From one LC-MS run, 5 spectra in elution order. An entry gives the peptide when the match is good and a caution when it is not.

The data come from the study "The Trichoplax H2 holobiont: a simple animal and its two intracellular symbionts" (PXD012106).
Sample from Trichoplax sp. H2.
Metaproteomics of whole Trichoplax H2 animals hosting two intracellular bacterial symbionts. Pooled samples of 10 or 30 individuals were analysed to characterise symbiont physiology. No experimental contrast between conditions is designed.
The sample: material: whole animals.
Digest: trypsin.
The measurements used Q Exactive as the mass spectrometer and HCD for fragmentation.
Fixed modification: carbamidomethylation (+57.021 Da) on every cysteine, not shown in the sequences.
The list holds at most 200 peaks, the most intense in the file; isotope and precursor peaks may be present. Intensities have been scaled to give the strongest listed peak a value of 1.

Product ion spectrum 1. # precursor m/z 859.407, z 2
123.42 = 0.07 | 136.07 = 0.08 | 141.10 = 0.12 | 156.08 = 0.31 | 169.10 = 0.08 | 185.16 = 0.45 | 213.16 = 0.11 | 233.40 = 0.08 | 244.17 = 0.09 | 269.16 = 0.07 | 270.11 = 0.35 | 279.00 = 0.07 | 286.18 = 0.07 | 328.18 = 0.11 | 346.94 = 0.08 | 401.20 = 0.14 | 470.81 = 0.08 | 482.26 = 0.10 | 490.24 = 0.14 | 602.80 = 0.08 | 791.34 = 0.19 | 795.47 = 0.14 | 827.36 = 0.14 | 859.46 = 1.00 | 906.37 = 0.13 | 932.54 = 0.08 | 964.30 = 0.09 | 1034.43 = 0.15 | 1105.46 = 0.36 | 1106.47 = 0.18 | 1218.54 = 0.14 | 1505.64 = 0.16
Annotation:
490.24	y4
791.34	y6 +WD
906.37	y7 +D
1034.43	y8 +Q
1105.46	y9 +A
1218.54	y10 +L
1505.64	y13 +DTA
213.16	b2 +LV
328.18	b3 +D
482.26	b5-H2O
185.16	a2
286.18	int TAL
401.20	int DTAL
1106.47	y9 isotope
Rank 1: LVDTALAQDWDNSNR
Probability correct: 99%
Not ruled out: none in contention
Mods: none
Chemical formula: C72H112N22O27
Cleavage: one end was not made by the enzyme
Order not shown by the fragments: L1-V2, T4-A5, W10-D11, N12-R15

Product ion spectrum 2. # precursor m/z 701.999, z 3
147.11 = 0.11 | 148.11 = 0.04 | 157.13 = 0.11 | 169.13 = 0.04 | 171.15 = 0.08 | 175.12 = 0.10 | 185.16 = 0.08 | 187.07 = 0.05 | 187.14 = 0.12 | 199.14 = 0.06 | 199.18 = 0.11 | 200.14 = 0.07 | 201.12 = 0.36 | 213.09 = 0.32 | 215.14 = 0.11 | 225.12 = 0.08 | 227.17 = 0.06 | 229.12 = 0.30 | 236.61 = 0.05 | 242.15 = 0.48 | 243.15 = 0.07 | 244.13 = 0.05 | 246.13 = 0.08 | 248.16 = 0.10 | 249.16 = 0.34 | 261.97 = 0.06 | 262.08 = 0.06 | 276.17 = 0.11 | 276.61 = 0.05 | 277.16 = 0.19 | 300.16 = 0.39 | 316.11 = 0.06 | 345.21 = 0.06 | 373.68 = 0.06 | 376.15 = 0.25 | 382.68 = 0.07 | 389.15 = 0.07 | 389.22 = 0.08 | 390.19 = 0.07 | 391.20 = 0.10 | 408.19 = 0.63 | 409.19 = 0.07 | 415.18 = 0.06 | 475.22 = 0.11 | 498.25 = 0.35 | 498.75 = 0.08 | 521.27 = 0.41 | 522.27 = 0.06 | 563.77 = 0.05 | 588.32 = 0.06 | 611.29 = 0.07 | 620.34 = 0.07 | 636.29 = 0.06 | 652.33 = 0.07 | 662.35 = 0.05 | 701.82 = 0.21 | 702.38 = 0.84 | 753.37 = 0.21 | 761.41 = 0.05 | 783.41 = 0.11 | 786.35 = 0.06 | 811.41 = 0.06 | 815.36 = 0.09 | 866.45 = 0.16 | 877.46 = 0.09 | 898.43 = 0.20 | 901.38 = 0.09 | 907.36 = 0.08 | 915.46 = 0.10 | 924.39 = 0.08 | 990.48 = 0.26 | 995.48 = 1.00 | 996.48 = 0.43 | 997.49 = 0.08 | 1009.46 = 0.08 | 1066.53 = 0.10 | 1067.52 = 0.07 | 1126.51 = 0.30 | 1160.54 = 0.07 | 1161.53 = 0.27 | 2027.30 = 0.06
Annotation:
147.11	y1 +K
248.16	y2 +T
408.19	y3 +C
521.27	y4 +L
620.34	y5 +V
783.41	y6 +Y
898.43	y7 +D
995.48	y8 +P
498.25	y8²⁺
1066.53	y9 +A
277.16	b2 +YI
391.20	b3 +N
924.39	b8
907.36	b8-NH3
249.16	a2
376.15	int PDY
475.22	int PDYV
409.19	y3 isotope
498.75	y8²⁺ isotope
522.27	y4 isotope
996.48	y8 isotope
997.49	y8 2nd isotope
Rank 1: YINSGQTCIAPDYVLCTK at M+1
Probability correct: 98%
Not ruled out: none in contention
Mods: only the fixed ones
Chemical formula: C91H143N23O30S2
Order not shown by the fragments: Y1-I2, S4-C8

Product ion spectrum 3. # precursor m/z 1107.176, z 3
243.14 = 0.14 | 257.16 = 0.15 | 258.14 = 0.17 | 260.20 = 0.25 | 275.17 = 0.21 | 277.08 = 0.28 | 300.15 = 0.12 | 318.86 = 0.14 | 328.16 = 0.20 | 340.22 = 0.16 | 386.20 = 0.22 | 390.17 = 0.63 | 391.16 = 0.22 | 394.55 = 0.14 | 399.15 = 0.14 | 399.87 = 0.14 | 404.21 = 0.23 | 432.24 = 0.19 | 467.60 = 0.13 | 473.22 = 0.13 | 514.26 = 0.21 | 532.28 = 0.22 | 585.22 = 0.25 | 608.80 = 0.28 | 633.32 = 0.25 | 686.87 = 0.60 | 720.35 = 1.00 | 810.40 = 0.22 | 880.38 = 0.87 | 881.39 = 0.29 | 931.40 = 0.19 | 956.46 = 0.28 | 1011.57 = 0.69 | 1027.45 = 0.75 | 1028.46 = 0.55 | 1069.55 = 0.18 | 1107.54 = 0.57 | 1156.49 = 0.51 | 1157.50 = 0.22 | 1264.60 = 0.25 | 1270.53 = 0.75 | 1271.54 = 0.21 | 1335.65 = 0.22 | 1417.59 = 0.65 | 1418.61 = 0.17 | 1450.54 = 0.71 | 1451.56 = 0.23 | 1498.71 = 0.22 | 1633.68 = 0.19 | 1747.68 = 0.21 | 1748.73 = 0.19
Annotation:
275.17	y2 +QK
404.21	y3 +E
532.28	y4 +Q
633.32	y5 +T
720.35	y6 +S
880.38	y7 +C
1027.45	y8 +F
1156.49	y9 +E
1270.53	y10 +N
1417.59	y11 +F
1633.68	y13 +SE
956.46	b9
1069.55	b10 +I
257.16	y2-H2O
258.14	y2-NH3
386.20	y3-H2O
514.26	y4-H2O
810.40	b8-NH3
277.08	int M(ox)E
390.17	int EIM(ox)
881.39	y7 isotope
1028.46	y8 isotope
1157.50	y9 isotope
1271.54	y10 isotope
1418.61	y11 isotope
Rank 1: VIVNNESAEIM(ox)EILNSEFNEFCSTQEQK at M+1
Probability correct: 75%
Not ruled out: VIVNNESAEIM(ox)EILN(deam)SEFNEFCSTQEQK (prob. 10%)
A deamidated peptide is hard to tell from a heavier isotope of the unmodified one.

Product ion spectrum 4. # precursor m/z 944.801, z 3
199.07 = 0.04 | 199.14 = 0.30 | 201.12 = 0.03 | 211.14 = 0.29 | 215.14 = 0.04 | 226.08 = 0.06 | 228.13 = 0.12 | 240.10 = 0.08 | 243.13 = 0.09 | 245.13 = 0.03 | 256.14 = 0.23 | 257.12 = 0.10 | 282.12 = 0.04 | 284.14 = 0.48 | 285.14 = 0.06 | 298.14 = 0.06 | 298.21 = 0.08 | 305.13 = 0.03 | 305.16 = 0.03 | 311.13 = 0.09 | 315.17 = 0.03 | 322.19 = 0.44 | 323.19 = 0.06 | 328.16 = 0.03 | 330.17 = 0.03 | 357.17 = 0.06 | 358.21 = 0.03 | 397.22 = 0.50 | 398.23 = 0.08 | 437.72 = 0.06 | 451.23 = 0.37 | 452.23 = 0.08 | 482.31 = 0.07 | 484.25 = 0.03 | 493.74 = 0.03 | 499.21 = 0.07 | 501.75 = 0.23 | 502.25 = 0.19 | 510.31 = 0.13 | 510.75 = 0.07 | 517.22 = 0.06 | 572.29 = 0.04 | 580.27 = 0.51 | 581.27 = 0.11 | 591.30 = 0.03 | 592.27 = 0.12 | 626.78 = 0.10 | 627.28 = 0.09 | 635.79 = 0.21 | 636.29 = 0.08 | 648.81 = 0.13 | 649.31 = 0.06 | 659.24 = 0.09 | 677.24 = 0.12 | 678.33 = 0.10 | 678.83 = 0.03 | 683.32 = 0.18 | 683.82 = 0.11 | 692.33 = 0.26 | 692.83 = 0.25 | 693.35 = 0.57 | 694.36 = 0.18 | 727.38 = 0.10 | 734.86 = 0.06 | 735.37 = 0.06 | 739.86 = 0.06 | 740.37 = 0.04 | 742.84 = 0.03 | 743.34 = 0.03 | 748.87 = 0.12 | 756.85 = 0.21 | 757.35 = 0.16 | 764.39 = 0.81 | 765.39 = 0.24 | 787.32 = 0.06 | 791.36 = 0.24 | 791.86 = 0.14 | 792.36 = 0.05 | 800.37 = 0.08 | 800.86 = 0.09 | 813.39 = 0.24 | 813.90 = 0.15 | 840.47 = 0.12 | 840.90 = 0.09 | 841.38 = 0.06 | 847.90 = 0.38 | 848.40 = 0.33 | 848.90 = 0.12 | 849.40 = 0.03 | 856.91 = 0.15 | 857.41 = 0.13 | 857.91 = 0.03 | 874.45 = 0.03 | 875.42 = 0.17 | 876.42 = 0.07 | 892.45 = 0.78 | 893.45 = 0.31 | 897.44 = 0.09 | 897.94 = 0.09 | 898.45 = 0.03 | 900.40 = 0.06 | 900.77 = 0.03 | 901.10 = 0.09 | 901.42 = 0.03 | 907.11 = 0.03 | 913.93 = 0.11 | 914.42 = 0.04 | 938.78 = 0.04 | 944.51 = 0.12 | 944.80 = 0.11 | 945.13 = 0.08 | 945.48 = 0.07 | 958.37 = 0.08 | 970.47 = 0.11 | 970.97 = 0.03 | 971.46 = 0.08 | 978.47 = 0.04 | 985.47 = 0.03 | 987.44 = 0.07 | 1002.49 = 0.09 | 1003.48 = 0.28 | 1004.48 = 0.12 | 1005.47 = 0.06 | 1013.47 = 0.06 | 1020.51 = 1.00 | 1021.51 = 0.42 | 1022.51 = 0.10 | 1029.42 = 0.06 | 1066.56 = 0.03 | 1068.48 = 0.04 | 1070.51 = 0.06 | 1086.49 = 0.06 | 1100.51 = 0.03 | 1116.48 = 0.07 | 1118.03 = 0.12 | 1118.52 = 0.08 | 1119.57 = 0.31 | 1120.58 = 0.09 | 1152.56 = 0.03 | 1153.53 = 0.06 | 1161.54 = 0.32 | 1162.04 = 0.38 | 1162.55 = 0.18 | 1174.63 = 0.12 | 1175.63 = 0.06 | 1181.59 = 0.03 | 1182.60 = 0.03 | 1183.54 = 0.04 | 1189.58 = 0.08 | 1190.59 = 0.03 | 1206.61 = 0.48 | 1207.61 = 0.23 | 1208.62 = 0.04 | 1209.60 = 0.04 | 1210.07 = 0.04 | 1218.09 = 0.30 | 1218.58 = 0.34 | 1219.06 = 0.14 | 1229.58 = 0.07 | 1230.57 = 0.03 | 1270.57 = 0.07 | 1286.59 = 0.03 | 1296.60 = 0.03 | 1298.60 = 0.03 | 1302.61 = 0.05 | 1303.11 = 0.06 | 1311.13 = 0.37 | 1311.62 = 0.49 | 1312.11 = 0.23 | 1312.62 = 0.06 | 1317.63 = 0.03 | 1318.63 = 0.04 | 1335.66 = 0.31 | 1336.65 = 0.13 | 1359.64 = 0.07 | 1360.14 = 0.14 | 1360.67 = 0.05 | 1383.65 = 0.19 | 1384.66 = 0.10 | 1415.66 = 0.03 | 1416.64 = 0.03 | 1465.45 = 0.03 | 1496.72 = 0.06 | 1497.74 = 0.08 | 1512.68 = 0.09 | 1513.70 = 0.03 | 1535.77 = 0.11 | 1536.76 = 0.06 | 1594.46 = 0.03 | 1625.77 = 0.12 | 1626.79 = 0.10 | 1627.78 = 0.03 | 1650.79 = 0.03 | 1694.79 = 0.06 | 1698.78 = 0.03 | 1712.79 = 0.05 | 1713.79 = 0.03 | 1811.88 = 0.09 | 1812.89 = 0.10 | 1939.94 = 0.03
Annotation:
322.19	y2 +FR
451.23	y3 +E
580.27	y4 +E
693.35	y5 +L
764.39	y6 +A
892.45	y7 +Q
1020.51	y8 +Q
510.75	y8²⁺
1119.57	y9 +V
1206.61	y10 +S
1335.66	y11 +E
1535.77	y13 +SI
1650.79	y14 +D
1118.03	y19²⁺
1161.54	y20²⁺ +S
1218.09	y21²⁺ +L
1311.13	y22²⁺ +W
1359.64	y23²⁺ +P
211.14	b2 +IP
397.22	b3 +W
510.31	b4 +L
840.47	b7 +SSR
1066.56	b9 +PE
1181.59	b10 +D
591.30	b10²⁺
1296.60	b11 +D
648.81	b11²⁺
1383.65	b12 +S
692.33	b12²⁺
1496.72	b13 +I
748.87	b13²⁺
1625.77	b14 +E
813.39	b14²⁺
1712.79	b15 +S
856.91	b15²⁺
1811.88	b16 +V
1939.94	b17 +Q
970.47	b17²⁺
305.16	y2-NH3
282.12	y4-NH3²⁺
874.45	y7-H2O
875.42	y7-NH3
437.72	y7-H2O²⁺
1002.49	y8-H2O
1003.48	y8-NH3
501.75	y8-H2O²⁺
1189.58	y10-NH3
1317.63	y11-H2O
1318.63	y11-NH3
987.44	y17-H2O²⁺
1302.61	y22-NH3²⁺
683.32	b12-H2O²⁺
739.86	b13-H2O²⁺
1694.79	b15-H2O
847.90	b15-H2O²⁺
897.44	b16-H2O²⁺
482.31	a4
938.78	precursor-NH3³⁺
201.12	int LS
215.14	int IE-CO
228.13	int VQ
243.13	int IE
256.14	int PW-CO
257.12	int QQ
284.14	int PW
315.17	int SVQ
328.16	int QQA
330.17	int SIE
484.25	int PWLS
727.38	int PWLSSR
285.14	int PW isotope
323.19	y2 isotope
398.23	b3 isotope
452.23	y3 isotope
502.25	y8-H2O²⁺ isotope
581.27	y4 isotope
649.31	b11²⁺ isotope
683.82	b12-H2O²⁺ isotope
692.83	b12²⁺ isotope
694.36	y5 isotope
740.37	b13-H2O²⁺ isotope
765.39	y6 isotope
813.90	b14²⁺ isotope
848.40	b15-H2O²⁺ isotope
848.90	b15-H2O²⁺ 2nd isotope
849.40	b15-H2O²⁺ 3rd isotope
857.41	b15²⁺ isotope
857.91	b15²⁺ 2nd isotope
876.42	y7-NH3 isotope
893.45	y7 isotope
897.94	b16-H2O²⁺ isotope
970.97	b17²⁺ isotope
1004.48	y8-NH3 isotope
1005.47	y8-NH3 2nd isotope
1021.51	y8 isotope
1022.51	y8 2nd isotope
1118.52	y19²⁺ isotope
1120.58	y9 isotope
1162.04	y20²⁺ isotope
1162.55	y20²⁺ 2nd isotope
1182.60	b10 isotope
1190.59	y10-NH3 isotope
1207.61	y10 isotope
1208.62	y10 2nd isotope
1218.58	y21²⁺ isotope
1303.11	y22-NH3²⁺ isotope
1336.65	y11 isotope
1360.14	y23²⁺ isotope
1384.66	b12 isotope
1536.76	y13 isotope
1626.79	b14 isotope
1627.78	b14 2nd isotope
1713.79	b15 isotope
1812.89	b16 isotope
Rank 1: IPWLSSRPEDDSIESVQQALEEFR at M+1
Probability correct: 99%
Not ruled out: none in contention
Mods: none
Chemical formula: C124H191N33O43
Order not shown by the fragments: S6-R7, P8-E9, F23-R24

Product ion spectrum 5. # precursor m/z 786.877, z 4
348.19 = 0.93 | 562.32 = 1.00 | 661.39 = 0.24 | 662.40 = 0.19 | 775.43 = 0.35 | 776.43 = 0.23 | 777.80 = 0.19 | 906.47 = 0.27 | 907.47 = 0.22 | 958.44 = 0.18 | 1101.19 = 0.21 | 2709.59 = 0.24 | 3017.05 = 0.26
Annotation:
348.19	y3 +NSK
562.32	y5 +TI
661.39	y6 +V
775.43	y7 +N
906.47	y8 +M
776.43	y7 isotope
Rank 1: TTQDDVDEFISCLRDEITVMNVTINSK at M+1
Probability correct: 60%
Not ruled out: none in contention